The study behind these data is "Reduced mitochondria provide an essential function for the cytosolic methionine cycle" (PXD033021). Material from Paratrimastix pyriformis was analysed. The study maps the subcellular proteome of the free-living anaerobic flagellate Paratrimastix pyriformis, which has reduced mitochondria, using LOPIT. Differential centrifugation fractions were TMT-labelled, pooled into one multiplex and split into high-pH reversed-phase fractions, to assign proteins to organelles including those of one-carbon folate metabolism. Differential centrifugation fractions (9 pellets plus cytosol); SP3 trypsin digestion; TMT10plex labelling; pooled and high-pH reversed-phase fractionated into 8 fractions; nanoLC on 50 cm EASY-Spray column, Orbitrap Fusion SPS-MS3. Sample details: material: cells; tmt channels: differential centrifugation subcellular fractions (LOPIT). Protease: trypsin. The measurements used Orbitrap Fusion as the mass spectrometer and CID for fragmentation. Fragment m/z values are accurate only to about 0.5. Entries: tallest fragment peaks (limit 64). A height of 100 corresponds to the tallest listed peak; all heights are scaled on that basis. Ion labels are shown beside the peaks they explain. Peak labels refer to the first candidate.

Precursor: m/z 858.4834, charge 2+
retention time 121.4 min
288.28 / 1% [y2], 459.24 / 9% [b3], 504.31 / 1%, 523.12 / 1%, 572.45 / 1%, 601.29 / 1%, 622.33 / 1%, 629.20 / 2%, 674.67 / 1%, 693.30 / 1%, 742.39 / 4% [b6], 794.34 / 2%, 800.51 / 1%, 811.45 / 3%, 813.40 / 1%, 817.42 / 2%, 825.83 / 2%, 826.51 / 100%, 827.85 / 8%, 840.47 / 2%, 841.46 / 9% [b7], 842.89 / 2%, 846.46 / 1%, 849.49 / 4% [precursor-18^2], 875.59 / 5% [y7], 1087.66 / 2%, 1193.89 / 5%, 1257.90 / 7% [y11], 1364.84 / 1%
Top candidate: (tmt)-GGDGILVPTIM(ox)ELR, 90%
PTMs: a TMT 6/10/11-plex tag on the N-terminus and oxidation on M11; Formula: C72[13C]4H131N18[15N]O23S; Precursor error: +1.9 ppm; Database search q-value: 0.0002; Organism: Paratrimastix pyriformis; Precursor neutral mass: 1714.952 Da